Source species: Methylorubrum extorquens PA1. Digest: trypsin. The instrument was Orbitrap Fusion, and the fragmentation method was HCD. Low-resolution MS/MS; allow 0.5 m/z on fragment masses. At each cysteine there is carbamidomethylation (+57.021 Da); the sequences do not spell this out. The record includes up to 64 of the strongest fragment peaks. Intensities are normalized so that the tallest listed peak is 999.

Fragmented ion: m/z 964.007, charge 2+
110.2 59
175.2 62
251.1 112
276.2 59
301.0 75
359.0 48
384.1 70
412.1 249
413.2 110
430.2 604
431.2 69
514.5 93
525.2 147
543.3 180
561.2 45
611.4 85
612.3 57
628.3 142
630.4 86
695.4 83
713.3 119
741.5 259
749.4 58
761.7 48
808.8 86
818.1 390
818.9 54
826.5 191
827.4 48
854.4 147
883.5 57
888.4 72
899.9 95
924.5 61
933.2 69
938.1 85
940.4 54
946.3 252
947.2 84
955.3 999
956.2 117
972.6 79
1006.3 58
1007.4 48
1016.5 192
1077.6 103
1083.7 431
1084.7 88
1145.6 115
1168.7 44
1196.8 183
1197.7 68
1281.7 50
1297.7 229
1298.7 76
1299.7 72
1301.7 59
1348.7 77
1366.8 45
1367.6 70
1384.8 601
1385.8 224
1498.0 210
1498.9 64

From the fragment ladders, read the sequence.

The 2+ precursor at m/z 964.007 corresponds to a neutral mass of 1925.999 Da.

y-ion ladder, read starting at the C-terminus, from H2O plus a proton (19.018):
y1 175.2: +156.2 = R
y2 276.2: +101.0 = T
y4 514.5: +238.3 = maybe H + T; order not shown
y5 628.3: +113.8 = N
y6 741.5: +113.2 = L/I
y7 854.4: +112.9 = L/I
y9 1083.7: +229.3 = maybe D + N, or K/Q + T; order not shown
y10 1196.8: +113.1 = L/I
y11 1297.7: +100.9 = T
y12 1384.8: +87.1 = S
y13 1498.0: +113.2 = L/I
Step from the last y ion to MH+: 429.0 = unidentified residues

In the b series, reading runs from the N-terminus and begins at a proton (1.007):
b(n) 430.2: +429.2 = unidentified residues
b(n) 543.3: +113.1 = L/I
b(n) 630.4: +87.1 = S
b(n) 972.6: +342.2 = maybe R + W; order not shown

Between the cleavages of b 972.6 and y 1083.7, by the precursor mass: 128.3 = K/Q
Between the cleavages of b 972.6 and y 854.4, by the precursor mass: 101.0 = T

Partial sequence: [429.2 Da]LSTL(K/Q)TLLN[238.3 Da]TR. L = Leu or Ile.

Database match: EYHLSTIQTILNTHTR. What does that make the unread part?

429.2 = EYH (calculated 429.165)
238.3 = TH (calculated 238.107)
The whole peptide comes to 1925.996 Da, against 1925.999 measured.

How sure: 99%
Assignments: 175.2 = y1; 276.2 = y2; 514.5 = y4; 628.3 = y5; 741.5 = y6; 854.4 = y7; 1083.7 = y9; 1196.8 = y10; 1297.7 = y11; 1384.8 = y12; 1498.0 = y13; 818.1 = y14 2+; 899.9 = y15 2+; 430.2 = b3; 543.3 = b4; 630.4 = b5; 972.6 = b8; 611.4 = y5-NH3; 1366.8 = y12-H2O; 1367.6 = y12-NH3; 412.1 = b3-H2O; 525.2 = b4-H2O; 713.3 = b6-H2O; 826.5 = b7-H2O; 1168.7 = b10-H2O; 1281.7 = b11-H2O; 110.2 = imm H; 431.2 = b3 13C; 827.4 = b7-H2O 13C; 1084.7 = y9 13C; 1197.7 = y10 13C; 1298.7 = y11 13C; 1385.8 = y12 13C; 1498.9 = y13 13C